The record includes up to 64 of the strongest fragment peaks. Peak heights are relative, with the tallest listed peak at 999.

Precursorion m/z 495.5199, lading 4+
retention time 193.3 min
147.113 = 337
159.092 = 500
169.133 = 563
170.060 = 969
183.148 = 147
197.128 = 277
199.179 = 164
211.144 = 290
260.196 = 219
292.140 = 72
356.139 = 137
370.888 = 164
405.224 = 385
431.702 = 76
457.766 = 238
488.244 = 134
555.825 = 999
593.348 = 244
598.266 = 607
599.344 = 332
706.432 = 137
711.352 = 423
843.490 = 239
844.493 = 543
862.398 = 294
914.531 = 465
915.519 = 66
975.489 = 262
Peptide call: M[Oxidation]AHIELASPVAHIWFLK - 98%
Modified residues: oxidation on M1
Chemical formula: C94H143N23O22S
Intensity explained: 68%
Backbone bonds with an ion: 11 of 16
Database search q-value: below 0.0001
Protein: DNA-directed RNA polymerase subunit beta' (rpoC, Q88QP1)
Position in protein: 102-118
Taxon: Pseudomonas putida
Neutral mass: 1978.050 Da
Identified fragments:
147.113 → y1
159.092 → imm. W
169.133 → internal-PV-CO
197.128 → internal-PV
260.196 → y2
292.140 → b3-CH4SO
356.139 → b3
370.888 → y9^3+
405.224 → b4-CH4SO
457.766 → y7^2+
555.825 → y9^2+
593.348 → y4
598.266 → b5
599.344 → y10^2+
706.432 → y5
711.352 → b6
843.490 → y6
914.531 → y7

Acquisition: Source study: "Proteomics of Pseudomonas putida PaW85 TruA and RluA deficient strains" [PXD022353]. Species sampled: Pseudomonas putida KT2440. The sample: strain: PaW85 (KT2440 isogenic); material: whole cells; genotype: rluA deletion; medium: M9 glucose + casamino acids; time: mid-log phase. The proteins had been digested by trypsin. The experiment used LTQ Orbitrap XL as its mass spectrometer.